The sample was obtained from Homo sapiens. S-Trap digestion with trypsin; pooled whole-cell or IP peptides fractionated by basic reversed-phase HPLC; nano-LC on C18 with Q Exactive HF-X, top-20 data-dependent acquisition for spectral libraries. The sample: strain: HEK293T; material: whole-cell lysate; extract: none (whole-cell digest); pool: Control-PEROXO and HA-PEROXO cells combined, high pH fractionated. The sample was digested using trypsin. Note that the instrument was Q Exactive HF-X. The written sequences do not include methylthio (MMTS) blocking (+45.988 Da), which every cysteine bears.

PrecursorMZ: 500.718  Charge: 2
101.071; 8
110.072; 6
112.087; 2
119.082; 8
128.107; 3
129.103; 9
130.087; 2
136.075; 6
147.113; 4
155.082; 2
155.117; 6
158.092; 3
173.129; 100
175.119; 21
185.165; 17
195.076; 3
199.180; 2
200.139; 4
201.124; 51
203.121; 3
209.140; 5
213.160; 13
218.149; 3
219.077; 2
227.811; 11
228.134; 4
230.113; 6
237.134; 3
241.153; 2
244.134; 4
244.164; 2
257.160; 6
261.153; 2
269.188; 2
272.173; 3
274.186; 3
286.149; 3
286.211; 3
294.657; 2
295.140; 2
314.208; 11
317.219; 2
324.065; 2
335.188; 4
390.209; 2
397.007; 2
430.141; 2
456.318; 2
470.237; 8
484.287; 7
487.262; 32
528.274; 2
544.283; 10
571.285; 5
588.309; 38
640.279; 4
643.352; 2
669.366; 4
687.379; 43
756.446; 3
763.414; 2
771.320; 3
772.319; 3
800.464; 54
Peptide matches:
1. TQMSSCVAK: 0.90
Modified residues: only the fixed ones
Chemical formula: C38H69N11O14S3
Theoretical neutral mass: 999.4188 Da
Bonds covered: 5 of 8
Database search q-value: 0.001
Observed mass: 999.421 Da
Order taken from the database: T1-Q2, S4-C6
Matched peaks: Imm-Q (101.071); y1-18 (129.103); y1-17 (130.087); y1 (147.113); y2-18 (200.139); y2-17 (201.124); y2 (218.149); b2 (230.113); y3 (317.219); y6 (640.279); y7 (771.320)